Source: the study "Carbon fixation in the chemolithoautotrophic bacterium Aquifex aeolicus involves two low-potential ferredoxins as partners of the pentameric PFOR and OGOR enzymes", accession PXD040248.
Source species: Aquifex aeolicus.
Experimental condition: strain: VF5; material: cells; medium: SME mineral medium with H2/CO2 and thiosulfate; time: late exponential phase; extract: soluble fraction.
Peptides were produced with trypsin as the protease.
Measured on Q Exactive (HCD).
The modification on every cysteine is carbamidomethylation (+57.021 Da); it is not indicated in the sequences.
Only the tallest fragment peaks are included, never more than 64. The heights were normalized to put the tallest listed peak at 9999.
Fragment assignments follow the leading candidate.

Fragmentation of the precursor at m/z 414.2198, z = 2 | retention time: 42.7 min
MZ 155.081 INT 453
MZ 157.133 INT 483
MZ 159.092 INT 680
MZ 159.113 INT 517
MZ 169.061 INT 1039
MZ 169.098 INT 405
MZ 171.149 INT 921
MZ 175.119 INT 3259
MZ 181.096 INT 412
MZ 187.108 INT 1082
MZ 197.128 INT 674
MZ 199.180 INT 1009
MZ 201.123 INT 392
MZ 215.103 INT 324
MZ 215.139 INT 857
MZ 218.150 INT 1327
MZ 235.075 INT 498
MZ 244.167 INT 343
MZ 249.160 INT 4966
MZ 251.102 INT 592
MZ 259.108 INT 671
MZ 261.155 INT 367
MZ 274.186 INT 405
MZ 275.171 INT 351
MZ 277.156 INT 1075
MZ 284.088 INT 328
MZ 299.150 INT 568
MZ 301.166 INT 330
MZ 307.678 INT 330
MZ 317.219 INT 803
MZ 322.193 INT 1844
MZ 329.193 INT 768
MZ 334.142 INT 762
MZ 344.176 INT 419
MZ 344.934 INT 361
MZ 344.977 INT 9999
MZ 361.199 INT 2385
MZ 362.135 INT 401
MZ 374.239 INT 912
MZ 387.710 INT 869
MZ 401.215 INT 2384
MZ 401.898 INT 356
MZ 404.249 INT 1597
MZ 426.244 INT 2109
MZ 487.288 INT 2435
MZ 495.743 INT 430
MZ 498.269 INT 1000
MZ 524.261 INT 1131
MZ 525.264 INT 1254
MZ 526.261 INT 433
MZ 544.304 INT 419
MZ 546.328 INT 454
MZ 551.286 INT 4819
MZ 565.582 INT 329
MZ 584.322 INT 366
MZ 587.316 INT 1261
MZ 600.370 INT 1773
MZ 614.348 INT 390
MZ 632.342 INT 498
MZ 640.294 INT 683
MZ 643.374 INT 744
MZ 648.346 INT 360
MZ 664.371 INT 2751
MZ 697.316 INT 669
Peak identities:
218.150,y2
317.219,y3
404.249,y4
551.286,y5
664.371,y6
277.156,b2
201.123,y2-NH3
487.288,y5-CH4SO
600.370,y6-CH4SO
249.160,a2
334.142,int. M[+15.9949]SV
Proposed peptide: YLM[+15.9949]SVAK, 99%
Molecular formula: C37H62N8O11S
Theoretical neutral mass: 826.4259 Da
Mass error: -1.0 ppm
Explained intensity: 31%
Bonds covered: 5 of 6
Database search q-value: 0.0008
Taxon: Aquifex aeolicus
Precursor neutral mass: 826.425 Da